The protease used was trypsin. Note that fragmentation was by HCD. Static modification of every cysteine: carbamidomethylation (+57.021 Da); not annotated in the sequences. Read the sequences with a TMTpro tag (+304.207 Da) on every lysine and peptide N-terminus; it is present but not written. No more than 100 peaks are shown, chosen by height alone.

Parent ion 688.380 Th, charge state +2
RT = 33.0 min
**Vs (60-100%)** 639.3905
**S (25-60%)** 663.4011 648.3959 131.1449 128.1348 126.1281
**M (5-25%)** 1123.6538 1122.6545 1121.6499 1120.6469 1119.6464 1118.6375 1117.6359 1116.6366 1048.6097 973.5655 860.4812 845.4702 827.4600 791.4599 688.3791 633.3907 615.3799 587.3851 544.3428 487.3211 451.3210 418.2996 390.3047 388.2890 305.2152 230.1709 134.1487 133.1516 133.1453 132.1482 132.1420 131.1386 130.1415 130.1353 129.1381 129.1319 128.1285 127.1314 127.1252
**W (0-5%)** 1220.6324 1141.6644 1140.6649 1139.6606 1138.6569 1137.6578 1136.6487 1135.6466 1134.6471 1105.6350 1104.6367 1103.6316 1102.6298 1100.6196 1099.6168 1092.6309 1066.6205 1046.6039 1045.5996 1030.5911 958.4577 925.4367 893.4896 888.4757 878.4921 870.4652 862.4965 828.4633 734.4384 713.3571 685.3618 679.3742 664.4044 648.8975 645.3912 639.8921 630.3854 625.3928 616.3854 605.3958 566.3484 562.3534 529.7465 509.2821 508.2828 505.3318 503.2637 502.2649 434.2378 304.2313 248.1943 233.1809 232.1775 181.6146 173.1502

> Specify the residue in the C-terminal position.
K, lysine.

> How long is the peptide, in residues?
It contains 7 residues.

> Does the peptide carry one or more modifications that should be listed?
Yes, modified as follows: phosphorylation on S2.

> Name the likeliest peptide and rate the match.
IS(ph)GAPDK
How sure: 0.99

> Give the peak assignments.
| m/z | ion |
|---|---|
| 451.3210 | y1 |
| 566.3484 | y2 |
| 663.4011 | y3 |
| 734.4384 | y4 |
| 791.4599 | y5 |
| 958.4577 | y6 |
| 418.2996 | b1 |
| 713.3571 | b4 |
| 925.4367 | b6 |
| 645.3912 | y3-18 |
| 860.4812 | y6-98 |
| 487.3211 | b2-98 |
| 544.3428 | b3-98 |
| 615.3799 | b4-98 |
| 827.4600 | b6-98 |
| 390.3047 | a1 |
| 685.3618 | a4 |
| 639.3905 | prec-98^2+ |
| 679.3742 | prec-18^2+ |
| 688.3791 | prec^2+ |
| 305.2152 | whole tag |
| 126.1281 | reporter |
| 127.1252 | reporter |
| 127.1314 | reporter |
| 128.1285 | reporter |
| 128.1348 | reporter |
| 129.1319 | reporter |
| 129.1381 | reporter |
| 130.1353 | reporter |
| 130.1415 | reporter |
| 131.1386 | reporter |
| 131.1449 | reporter |
| 132.1420 | reporter |
| 132.1482 | reporter |
| 133.1453 | reporter |
| 133.1516 | reporter |
| 134.1487 | reporter |
| 616.3854 | b4-98 iso1 |
| 639.8921 | prec-98^2+ iso1 |
| 664.4044 | y3 iso1 |
| 828.4633 | b6-98 iso1 |

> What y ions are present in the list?
y1, y2, y3, y4, y5 and y6.

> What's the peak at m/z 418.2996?
The m/z 418.2996 peak is b1, meaning the first residue (I), charge 1+.

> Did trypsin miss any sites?
Zero.

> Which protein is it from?
Myelin-associated glycoprotein (Mag, P20917), residues 564 to 570.